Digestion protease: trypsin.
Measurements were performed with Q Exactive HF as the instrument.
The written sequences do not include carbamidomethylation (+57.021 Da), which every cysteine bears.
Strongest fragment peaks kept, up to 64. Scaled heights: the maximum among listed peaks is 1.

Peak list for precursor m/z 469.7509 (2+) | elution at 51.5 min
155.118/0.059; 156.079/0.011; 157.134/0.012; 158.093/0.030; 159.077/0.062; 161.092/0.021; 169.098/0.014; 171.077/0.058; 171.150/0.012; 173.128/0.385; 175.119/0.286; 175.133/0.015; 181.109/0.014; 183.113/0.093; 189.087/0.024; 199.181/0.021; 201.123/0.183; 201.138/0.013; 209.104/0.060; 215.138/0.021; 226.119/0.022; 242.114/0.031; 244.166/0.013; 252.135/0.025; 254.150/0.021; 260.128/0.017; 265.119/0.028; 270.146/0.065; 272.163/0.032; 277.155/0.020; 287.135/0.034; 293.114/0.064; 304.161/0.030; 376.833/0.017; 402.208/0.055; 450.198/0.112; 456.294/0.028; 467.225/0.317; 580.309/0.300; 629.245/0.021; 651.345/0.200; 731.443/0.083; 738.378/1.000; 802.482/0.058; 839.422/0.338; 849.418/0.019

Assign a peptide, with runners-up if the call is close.
VTSAIYER
Reliability: secure, 99%

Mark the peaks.
y(1)-NH3	158.093
SA internal	159.077
TS-CO internal	161.092
TS-H2O internal	171.077
a(2)	173.128
y(1)	175.119
b(2)-H2O	183.113
TS internal	189.087
b(2)	201.123
SAI-H2O internal	254.150
YE-CO internal	265.119
b(3)-H2O	270.146
SAI internal	272.163
IY internal	277.155
y(2)-NH3	287.135
YE internal	293.114
y(2)	304.161
y(3)-NH3	450.198
y(3)	467.225
y(4)	580.309
y(5)	651.345
y(6)	738.378
y(7)	839.422

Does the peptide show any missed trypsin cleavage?
Count: 0.